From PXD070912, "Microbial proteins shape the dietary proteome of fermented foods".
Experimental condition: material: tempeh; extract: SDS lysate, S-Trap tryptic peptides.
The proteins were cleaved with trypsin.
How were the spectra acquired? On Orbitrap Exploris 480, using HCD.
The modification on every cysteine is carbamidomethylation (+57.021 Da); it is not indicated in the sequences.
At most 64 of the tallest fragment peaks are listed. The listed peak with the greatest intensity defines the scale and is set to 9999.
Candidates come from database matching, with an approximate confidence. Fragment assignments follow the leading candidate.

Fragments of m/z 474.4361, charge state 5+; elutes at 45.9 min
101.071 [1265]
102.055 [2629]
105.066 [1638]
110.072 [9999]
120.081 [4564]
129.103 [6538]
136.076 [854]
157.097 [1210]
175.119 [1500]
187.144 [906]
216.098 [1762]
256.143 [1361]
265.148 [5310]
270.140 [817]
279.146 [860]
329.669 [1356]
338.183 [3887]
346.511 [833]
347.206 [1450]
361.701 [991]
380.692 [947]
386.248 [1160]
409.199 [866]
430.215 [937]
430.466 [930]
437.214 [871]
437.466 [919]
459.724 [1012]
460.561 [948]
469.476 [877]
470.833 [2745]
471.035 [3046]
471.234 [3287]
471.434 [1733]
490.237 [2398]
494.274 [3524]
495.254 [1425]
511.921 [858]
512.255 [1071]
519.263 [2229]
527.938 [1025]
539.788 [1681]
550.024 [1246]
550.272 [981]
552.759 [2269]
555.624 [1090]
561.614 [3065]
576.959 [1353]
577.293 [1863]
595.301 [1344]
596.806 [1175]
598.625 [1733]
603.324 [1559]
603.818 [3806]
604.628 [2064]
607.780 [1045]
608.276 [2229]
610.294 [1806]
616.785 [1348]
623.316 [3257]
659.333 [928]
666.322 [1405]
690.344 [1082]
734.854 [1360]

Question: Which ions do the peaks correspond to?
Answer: {"Q immonium": 101.071, "E immonium": 102.055, "H immonium": 110.072, "F immonium": 120.081, "y1": 175.119, "b5-H2O²⁺": 270.140, "b5²⁺": 279.146, "b9³⁺": 346.511, "y3": 347.206, "y6²⁺": 380.692, "y7²⁺": 409.199, "y8²⁺": 459.724, "b12³⁺": 460.561, "prec-H2O⁵⁺": 470.833, "prec-NH3⁵⁺": 471.035, "prec-NH3⁵⁺ iso1": 471.234, "prec-NH3⁵⁺ iso2": 471.434, "y13³⁺": 490.237, "y4": 494.274, "b9²⁺": 519.263, "y10²⁺": 552.759, "y15³⁺": 561.614, "y16³⁺": 604.628, "y11-H2O²⁺": 607.780, "y11-NH3²⁺": 608.276, "y11²⁺": 616.785, "y5": 623.316, "y12²⁺": 666.322, "b12²⁺": 690.344, "y13²⁺": 734.854}

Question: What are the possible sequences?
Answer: HKGSFETIHVQDATGHEFATR
Conf.: 0.98

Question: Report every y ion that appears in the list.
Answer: y1, y3, y4, y5, y6, y7, y8, y10, y11, y12, y13, y15 and y16.

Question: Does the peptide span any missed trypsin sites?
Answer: Count: 1. Location: after K2.